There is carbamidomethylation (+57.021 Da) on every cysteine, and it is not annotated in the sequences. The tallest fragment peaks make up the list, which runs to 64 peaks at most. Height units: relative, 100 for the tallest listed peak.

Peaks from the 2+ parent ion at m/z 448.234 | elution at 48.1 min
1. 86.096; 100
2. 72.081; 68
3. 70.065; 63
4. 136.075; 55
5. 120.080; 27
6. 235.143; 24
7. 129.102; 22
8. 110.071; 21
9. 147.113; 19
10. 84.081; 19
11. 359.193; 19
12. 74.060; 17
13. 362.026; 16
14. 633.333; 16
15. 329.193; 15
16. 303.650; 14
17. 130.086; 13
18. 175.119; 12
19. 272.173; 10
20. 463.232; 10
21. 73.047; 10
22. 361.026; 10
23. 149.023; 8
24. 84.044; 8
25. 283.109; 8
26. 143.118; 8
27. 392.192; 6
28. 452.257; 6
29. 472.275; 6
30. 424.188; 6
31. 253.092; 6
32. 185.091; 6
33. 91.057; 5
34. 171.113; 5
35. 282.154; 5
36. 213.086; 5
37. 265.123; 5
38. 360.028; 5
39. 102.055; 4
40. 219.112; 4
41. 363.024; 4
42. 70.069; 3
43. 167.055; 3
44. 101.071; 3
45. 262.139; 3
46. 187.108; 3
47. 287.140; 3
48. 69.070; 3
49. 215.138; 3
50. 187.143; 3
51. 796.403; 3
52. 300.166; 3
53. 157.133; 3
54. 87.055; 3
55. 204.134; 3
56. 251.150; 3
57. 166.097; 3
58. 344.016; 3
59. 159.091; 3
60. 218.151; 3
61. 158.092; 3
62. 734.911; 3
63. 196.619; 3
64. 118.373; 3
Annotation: y1 at 147.113, y2 at 262.139, y3 at 359.193, y4 at 472.275, b3 at 424.188, y1-18 at 129.102, y1-17 at 130.086, a2 at 283.109, P immonium at 70.065, K-17 immonium at 84.081, L/I immonium at 86.096, Y immonium at 136.075
Hits:
  M(ox)YLLPDK	good
Modifications: oxidation on M1; Explained intensity: 44%; Cleavages seen: 4 of 6; Protein: Extended synaptotagmin-2 (ESYT2, A0FGR8); Location: 827-833; Organism: Homo sapiens; Stretches of unproven order: M1-L3

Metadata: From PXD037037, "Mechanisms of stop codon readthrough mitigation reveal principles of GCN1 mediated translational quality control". Organisms in this study: Caenorhabditis elegans and Homo sapiens. Proteolysis was carried out with trypsin. The mass spectrometer used was Q Exactive HF, with HCD as the fragmentation method.